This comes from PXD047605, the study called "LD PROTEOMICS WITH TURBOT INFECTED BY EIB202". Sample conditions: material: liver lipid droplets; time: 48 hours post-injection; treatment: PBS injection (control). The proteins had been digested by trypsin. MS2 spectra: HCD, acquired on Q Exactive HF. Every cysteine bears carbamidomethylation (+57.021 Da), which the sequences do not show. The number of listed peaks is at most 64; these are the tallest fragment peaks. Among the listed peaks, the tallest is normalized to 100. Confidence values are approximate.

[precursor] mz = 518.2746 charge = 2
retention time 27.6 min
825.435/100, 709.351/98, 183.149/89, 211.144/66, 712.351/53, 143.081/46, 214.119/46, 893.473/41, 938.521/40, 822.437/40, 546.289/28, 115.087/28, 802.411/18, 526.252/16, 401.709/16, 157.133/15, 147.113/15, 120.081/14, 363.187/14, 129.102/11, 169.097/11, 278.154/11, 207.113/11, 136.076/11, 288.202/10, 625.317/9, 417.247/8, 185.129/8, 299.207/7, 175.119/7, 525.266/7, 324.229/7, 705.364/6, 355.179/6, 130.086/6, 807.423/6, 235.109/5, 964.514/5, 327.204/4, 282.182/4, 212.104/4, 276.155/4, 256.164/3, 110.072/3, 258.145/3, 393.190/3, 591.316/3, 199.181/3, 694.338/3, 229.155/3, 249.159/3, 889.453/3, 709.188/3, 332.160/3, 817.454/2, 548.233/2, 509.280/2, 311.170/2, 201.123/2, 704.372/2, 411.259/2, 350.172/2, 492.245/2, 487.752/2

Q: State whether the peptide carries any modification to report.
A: None.

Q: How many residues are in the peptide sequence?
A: It contains 9 residues.

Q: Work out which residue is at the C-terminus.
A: Arginine [R].

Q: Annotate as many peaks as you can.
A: 175.119 (y1+) | 288.202 (y2+) | 417.247 (y3+) | 546.289 (y4+) | 709.351 (y5+) | 355.179 (y5++) | 822.437 (y6+) | 893.473 (y7+) | 964.514 (y8+) | 143.081 (b2+) | 214.119 (b3+) | 327.204 (b4+) | 115.087 (a2+) | 299.207 (a4+) | 256.164 (internal AAL) | 136.076 (imm(Y))

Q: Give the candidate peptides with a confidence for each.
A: AAALYEELR (strong, 90%)